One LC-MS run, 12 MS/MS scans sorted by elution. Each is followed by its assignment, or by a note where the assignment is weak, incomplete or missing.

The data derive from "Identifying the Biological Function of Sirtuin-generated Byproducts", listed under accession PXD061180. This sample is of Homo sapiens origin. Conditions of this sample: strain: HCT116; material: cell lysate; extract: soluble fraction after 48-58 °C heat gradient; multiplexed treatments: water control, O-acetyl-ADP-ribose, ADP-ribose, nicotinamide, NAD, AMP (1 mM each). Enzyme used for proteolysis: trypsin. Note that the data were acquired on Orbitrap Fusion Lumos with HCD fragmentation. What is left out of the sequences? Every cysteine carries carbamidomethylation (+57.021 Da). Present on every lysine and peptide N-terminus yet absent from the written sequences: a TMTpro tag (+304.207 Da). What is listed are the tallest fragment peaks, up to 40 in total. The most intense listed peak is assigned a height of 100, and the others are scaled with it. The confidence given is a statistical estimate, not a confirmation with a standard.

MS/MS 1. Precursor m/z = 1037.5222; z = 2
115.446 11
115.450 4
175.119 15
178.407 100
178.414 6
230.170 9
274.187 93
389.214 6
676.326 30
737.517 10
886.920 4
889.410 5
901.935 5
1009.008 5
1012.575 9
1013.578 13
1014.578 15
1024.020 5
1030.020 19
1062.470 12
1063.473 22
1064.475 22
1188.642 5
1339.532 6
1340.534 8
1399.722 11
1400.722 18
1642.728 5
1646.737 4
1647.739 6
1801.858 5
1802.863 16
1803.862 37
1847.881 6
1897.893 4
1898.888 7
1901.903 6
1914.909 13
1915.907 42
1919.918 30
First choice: KCDSSPDSAEDVR (0.99)
Chemical formula: C72[13C]14H142N20[15N]4O32S
Theoretical neutral mass: 2073.0294 Da
Cleavage: one end was not made by the enzyme
Labelled peaks: y2 274.19; y6 676.33; y1 175.12; y10 1062.47; b1 737.52; b3 1012.58; y3 389.21

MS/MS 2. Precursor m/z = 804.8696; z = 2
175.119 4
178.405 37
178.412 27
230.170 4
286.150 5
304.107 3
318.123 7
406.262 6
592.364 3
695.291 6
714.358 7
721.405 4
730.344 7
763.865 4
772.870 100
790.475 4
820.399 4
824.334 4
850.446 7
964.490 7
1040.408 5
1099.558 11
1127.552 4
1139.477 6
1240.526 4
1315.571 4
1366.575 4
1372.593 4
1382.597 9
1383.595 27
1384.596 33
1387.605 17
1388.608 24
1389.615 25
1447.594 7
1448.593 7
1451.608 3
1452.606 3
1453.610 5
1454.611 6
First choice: TVSEENYM[Oxidation]CR (0.90)
Chemical formula: C59[13C]7H106N16[15N]2O24S2
Theoretical neutral mass: 1607.7244 Da
Protein: Glucosamine 6-phosphate N-acetyltransferase (GNPNAT1, Q96EK6)
Organism: Homo sapiens
Cleavage: one end was not made by the enzyme
Labelled peaks: parent-CH4SO^2 772.87; a7 1099.56; b6 964.49; b5 850.45; y2-NH3 318.12; b1 406.26; y9-CH4SO 1139.48; y5-CH4SO 695.29; y8-CH4SO 1040.41; b4 721.41; y6-CH4SO 824.33; y1 175.12; b7 1127.55; b3 592.36

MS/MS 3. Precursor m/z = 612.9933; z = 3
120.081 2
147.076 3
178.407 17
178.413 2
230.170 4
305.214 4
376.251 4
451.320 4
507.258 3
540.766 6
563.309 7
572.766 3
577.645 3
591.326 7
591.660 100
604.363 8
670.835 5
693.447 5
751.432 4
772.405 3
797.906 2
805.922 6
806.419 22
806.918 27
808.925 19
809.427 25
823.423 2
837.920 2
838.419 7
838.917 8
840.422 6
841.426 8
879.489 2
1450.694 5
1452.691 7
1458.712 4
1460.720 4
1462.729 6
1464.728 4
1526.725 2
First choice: unknown

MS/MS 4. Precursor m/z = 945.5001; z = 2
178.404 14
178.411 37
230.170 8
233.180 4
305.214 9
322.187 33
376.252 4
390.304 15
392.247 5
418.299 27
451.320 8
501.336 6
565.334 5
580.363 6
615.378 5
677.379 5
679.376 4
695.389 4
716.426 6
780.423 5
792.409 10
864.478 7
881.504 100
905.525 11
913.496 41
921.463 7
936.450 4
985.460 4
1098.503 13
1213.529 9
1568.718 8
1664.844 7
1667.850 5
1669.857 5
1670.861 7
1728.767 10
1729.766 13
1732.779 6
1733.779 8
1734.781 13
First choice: GM[Oxidation]AFEEPIDEK (0.35)
Labelled peaks: parent-CH4SO^2 913.50; y5 905.53; whole tag 305.21; y1 451.32; b6-CH4SO 921.46; y2 580.36; y3-H2O 677.38; y3 695.39; b6 985.46

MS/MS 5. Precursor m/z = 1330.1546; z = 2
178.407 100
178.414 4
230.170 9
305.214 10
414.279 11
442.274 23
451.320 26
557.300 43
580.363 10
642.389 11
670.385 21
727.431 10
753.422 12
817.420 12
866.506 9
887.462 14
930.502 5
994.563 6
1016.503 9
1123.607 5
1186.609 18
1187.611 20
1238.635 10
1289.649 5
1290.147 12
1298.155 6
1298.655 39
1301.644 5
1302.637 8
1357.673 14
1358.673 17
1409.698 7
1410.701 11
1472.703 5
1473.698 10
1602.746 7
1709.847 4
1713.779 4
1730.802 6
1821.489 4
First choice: HDIM[Oxidation]IQEN[Deamidated]GNGLECFEK (0.70); else HDIM[Oxidation]IQENGN[Deamidated]GLECFEK (0.30)
The fragments leave the site open.
Protein: Amidophosphoribosyltransferase (PPAT, Q06203)
Organism: Homo sapiens
Labelled peaks for the first candidate: b2 557.30; y1 451.32; b1 442.27; b3 670.39; b7 1187.61; y7 1186.61; y9 iso1 1358.67; y9 1357.67; y4 887.46; b4-CH4SO 753.42; b4 817.42; a3 642.39; b10-CH4SO iso1 1410.70; a1 414.28; y2 580.36; b10 1473.70; y3 727.43; whole tag 305.21; b8-CH4SO 1238.64; y5 1016.50; b5-CH4SO 866.51; b8 1302.64; b10-CH4SO 1409.70; b6-CH4SO 994.56; parent-CH4SO^2 1298.16; b7-CH4SO 1123.61; b5 930.50; y10 1472.70

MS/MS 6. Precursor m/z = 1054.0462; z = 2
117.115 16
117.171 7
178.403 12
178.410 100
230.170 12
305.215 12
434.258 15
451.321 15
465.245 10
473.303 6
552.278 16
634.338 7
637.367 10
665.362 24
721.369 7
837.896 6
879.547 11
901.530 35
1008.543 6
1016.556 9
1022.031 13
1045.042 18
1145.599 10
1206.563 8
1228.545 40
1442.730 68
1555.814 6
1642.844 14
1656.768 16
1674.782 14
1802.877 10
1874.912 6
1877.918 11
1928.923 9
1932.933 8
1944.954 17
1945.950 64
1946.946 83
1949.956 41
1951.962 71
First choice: CSLPAEEDSVLEK plus a sodium ion in place of a proton (+21.982 Da), site not determined (0.90)
Protein: Microtubule-associated protein 4 (MAP4, P27816)
Organism: Homo sapiens
Labelled peaks: y10 1442.73; b8 1228.55; b3 665.36; parent-H2O^2 1045.04; b2 552.28; b12 1656.77; y1 451.32; y12 1642.84; whole tag 305.22; y5 879.55; b1 465.25; a3 637.37; y7 1145.60; y6 1016.56; y11 1555.81

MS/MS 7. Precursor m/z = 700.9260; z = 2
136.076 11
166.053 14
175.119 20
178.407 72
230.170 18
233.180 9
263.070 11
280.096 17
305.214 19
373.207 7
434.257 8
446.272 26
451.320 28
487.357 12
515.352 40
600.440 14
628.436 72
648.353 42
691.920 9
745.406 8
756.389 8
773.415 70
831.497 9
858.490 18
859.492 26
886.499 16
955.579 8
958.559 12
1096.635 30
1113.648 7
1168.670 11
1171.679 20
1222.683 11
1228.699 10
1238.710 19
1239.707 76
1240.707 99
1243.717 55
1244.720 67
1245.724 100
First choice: PLIPTEASIR (0.99)
Chemical formula: C57[13C]7H110N14[15N]2O18
Theoretical neutral mass: 1399.8360 Da
Protein: Protein misato homolog 1 (MSTO1, Q9BUK6)
Organism: Homo sapiens
Labelled peaks: b3 628.44; y7 773.42; b2 515.35; y4 446.27; y1 175.12; whole tag 305.21; y8 886.50; a3 600.44; a2 487.36; parent-H2O^2 691.92; b6 955.58; y7-NH3 756.39; b8 1113.65

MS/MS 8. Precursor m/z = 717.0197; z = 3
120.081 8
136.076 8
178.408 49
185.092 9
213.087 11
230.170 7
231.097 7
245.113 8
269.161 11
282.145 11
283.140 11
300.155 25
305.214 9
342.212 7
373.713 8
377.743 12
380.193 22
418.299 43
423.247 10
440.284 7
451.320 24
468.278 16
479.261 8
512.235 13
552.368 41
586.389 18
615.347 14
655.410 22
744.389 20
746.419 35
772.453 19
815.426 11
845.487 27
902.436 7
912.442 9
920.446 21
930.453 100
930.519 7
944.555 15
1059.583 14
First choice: YFEADPPGQVAASPDPT[Dehydrated]T (0.20); else YFEADPPGQVAASPDPTT[Dehydrated] (0.20)
The fragments leave the site open.
Labelled peaks for the first candidate: b5 930.45; y3 300.16; int(PPGQ) 380.19; b3 744.39; b1 468.28; b2 615.35; y5 512.24; int(PGQ) 283.14; b4 815.43; y3-H2O 282.15; y2-H2O 185.09; b5-H2O 912.44; whole tag 305.21; Y immonium 136.08; F immonium 120.08; int(PPGQV) 479.26; a1 440.28

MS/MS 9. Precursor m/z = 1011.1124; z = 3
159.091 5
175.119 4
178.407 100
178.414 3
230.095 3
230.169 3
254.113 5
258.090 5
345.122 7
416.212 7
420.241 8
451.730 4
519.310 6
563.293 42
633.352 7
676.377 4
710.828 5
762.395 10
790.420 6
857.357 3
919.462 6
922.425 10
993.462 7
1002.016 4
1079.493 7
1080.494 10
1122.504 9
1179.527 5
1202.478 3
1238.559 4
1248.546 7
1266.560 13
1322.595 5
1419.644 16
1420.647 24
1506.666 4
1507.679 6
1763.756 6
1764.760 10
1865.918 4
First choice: DVNECAEGSPCSPGWCENLPGSFR selected as M+2 (0.99)
Chemical formula: C120[13C]7H190N34[15N]2O44S3
Theoretical neutral mass: 3028.3074 Da
Protein: Latent-transforming growth factor beta-binding protein 3 (LTBP3, Q9NS15)
Organism: Homo sapiens
Labelled peaks: y5 563.29; y12 iso1 1420.65; y12 1419.64; b9 1266.56; b4 762.40; y9 iso1 1080.49; b14 1764.76; b5 922.43; b7 1122.50; b1 420.24; b3 633.35; y9 1079.49; b9-H2O 1248.55; b6 993.46; int(SPC) 345.12; y13 iso1 1507.68; y8 919.46; b2 519.31; y7 790.42; y15 1763.76; y11 1322.60; int(PC) 258.09; W immonium 159.09; b8 1179.53; y13 1506.67; a9 1238.56; y1 175.12; y6 676.38; int(PC-CO) 230.10

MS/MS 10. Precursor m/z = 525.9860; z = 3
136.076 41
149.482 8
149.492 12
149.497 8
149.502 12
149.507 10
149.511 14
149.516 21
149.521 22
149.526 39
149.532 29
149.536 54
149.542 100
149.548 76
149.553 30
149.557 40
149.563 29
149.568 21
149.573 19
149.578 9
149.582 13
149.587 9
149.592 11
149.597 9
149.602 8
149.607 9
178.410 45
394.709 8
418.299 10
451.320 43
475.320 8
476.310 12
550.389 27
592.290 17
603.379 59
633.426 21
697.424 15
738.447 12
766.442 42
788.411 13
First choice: LGQYIM[Oxidation]VK (0.99)
Chemical formula: C60[13C]14H124N12[15N]4O18S
Theoretical neutral mass: 1574.9351 Da
Protein: Protein Mdm4 (MDM4, O15151)
Organism: Homo sapiens
Cleavage: one end was not made by the enzyme
Labelled peaks: b3 603.38; y1 451.32; b4 766.44; Y immonium 136.08; y2 550.39; y3-CH4SO 633.43; y3 697.42; a4 738.45; b1 418.30; b2 475.32

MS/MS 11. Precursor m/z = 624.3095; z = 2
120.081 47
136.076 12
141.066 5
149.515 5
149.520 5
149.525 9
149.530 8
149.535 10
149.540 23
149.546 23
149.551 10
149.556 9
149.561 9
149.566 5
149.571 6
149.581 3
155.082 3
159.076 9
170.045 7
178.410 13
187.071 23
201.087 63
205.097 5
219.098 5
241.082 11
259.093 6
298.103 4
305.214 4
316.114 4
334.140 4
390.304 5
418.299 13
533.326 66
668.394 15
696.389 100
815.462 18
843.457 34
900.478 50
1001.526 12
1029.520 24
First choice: LDYFGEEA (0.99)
Chemical formula: C51[13C]7H83N9[15N]2O19
Theoretical neutral mass: 1246.6042 Da
Protein: Asparagine--tRNA ligase, cytoplasmic (NARS1, O43776)
Organism: Homo sapiens
Cleavage: one end was not made by the enzyme
Labelled peaks: b3 696.39; b2 533.33; y2-H2O 201.09; b5 900.48; F immonium 120.08; b4 843.46; b6 1029.52; int(GE) 187.07; a4 815.46; a3 668.39; b1 418.30; a6 1001.53; Y immonium 136.08; int(EE-H2O) 241.08; int(GE-CO) 159.08; int(EE) 259.09; a1 390.30; y2 219.10; int(FG) 205.10; whole tag 305.21; int(GEE-H2O) 298.10; int(GEE) 316.11; int(FGE) 334.14

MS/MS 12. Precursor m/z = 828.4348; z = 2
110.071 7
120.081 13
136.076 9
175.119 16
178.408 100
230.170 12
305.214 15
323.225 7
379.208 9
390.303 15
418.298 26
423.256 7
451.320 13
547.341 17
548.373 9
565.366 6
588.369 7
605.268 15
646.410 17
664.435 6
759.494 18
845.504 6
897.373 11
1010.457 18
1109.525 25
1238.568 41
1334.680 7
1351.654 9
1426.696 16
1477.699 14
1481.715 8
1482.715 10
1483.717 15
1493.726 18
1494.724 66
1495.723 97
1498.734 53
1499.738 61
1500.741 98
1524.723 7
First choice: IEVLYED[Dehydrated]EGFR (0.60); else IEVLYEDE[Dehydrated]GFR (0.30)
The fragments leave the site open.
Protein: 26S proteasome non-ATPase regulatory subunit 1 (PSMD1, Q99460)
Organism: Homo sapiens
Labelled peaks for the first candidate: y10 1238.57; b1 418.30; y9 1109.53; b4 759.49; y8 1010.46; b2 547.34; b3 646.41; y1 175.12; y5 605.27; whole tag 305.21; a1 390.30; F immonium 120.08; y7 897.37; y3 379.21; Y immonium 136.08; b9 1334.68